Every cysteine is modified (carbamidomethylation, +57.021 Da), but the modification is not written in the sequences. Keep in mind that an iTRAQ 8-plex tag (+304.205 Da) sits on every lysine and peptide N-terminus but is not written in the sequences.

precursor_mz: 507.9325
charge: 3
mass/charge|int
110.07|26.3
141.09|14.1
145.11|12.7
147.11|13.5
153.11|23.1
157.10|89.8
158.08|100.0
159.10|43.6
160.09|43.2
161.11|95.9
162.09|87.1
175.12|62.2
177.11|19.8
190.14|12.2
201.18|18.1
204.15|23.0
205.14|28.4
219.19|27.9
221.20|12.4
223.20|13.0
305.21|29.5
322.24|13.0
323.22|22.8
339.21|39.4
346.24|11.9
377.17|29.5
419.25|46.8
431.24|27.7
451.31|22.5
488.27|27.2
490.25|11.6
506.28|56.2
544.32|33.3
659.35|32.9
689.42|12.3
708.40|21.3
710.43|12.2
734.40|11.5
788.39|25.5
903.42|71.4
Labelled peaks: 175.12 y1, 431.24 y3, 544.32 y4, 659.35 y5, 788.39 y6, 903.42 y7, 419.25 b1, 506.28 b2, 734.40 b4, 488.27 b2-18
Top candidate: NSLDEDLQQR - high, 99%
Mods: only the fixed ones
Theoretical neutral mass: 1520.7738 Da
Error: +1.3 ppm
Precursor neutral mass: 1520.776 Da

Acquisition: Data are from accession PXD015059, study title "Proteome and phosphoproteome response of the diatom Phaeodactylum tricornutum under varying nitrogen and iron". The sample was sourced from Phaeodactylum tricornutum. Sample details: material: cells. Digestion: trypsin. The instrument used was LTQ Orbitrap Velos.